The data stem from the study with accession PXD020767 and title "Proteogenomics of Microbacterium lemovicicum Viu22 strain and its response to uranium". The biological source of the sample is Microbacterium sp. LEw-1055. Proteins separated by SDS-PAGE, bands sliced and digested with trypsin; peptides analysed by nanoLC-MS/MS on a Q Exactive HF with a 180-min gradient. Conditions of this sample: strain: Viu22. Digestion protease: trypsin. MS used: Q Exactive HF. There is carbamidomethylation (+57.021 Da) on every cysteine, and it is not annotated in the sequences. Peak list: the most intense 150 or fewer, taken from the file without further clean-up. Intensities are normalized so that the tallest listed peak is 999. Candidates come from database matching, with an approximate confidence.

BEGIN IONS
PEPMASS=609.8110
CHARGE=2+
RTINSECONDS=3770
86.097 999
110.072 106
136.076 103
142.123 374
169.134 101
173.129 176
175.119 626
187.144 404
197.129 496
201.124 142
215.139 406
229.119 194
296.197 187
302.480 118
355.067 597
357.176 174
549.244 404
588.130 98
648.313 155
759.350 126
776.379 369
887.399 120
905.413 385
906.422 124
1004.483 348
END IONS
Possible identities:
1. LTVEQVMQDR (0.99)
Modifications: none; Formula: C50H87N15O18S; Calculated mass: 1217.6074 Da; Precursor mass error: +0.0 ppm; Explained intensity: 80%; Bond coverage: 6 of 9; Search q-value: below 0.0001; Precursor neutral mass: 1217.607 Da; Order not shown by the fragments: L1-T2, M7-D9
Annotation: Imm-L/I 86.097; TV-CO internal 173.129; y1 175.119; a2 187.144; b2-H2O 197.129; TV internal 201.124; b2 215.139; VE internal 229.119; b3-H2O 296.197; VEQ internal 357.176; y4 549.244; y5 648.313; y6-NH3 759.350; y6 776.379; y7-H2O 887.399; y7 905.413; y7 M+1 906.422; y8 1004.483